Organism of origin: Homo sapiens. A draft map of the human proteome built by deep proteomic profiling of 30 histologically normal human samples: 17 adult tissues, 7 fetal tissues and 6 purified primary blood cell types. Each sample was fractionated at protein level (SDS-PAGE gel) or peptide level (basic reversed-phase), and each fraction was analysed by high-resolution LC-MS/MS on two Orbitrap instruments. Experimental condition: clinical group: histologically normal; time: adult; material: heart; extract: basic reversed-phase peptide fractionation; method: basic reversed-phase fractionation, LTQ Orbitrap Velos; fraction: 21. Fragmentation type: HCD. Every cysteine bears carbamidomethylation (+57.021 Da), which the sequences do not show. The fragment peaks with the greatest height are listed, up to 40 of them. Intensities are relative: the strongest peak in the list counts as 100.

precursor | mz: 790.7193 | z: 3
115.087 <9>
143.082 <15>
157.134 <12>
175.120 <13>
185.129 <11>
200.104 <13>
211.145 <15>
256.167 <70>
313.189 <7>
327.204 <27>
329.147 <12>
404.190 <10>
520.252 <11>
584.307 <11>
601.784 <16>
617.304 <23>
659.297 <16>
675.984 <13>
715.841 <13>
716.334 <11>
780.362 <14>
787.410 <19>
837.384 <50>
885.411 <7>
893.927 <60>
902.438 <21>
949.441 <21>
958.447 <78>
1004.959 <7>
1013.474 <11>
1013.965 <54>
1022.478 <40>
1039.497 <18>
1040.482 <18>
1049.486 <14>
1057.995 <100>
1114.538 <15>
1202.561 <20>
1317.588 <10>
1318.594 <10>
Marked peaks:
y18++ 1057.995
y16++ 958.447
b3 256.167
y15++ 893.927
y17-NH3++ 1013.965
y14++ 837.384
y17++ 1022.478
b4 327.204
y5 617.304
y8 902.438
y16-H2O++ 949.441
y10 1202.561
y7 787.410
y9 1039.497
y11++ 659.297
y10++ 601.784
y19++ 1114.538
b2 143.082
y13++ 780.362
y18-NH3++ 1049.486
y1 175.120
y12++ 715.841
int(AQ) 200.104
int(AI-CO) 157.134
int(AQE) 329.147
int(AI) 185.129
y17-H2O++ 1013.474
b6 584.307
y9++ 520.252
y3 404.190
y11 isotope 1318.594
y11 1317.588
a2 115.087
y8-NH3 885.411
int(IAQ) 313.189
Possible identities:
1. AAIAQELNELDYHDAVNVNDR 0.99
PTMs: none; Formula: C100H156N30O37; Calculated mass: 2369.1248 Da; Explained intensity: 93%; Cleavages seen: 16 of 20; Protein: Alpha-actinin-2 (ACTN2, P35609); Location: 462-482; Stretches of unproven order: A15-V16, N17-V18, N19-D20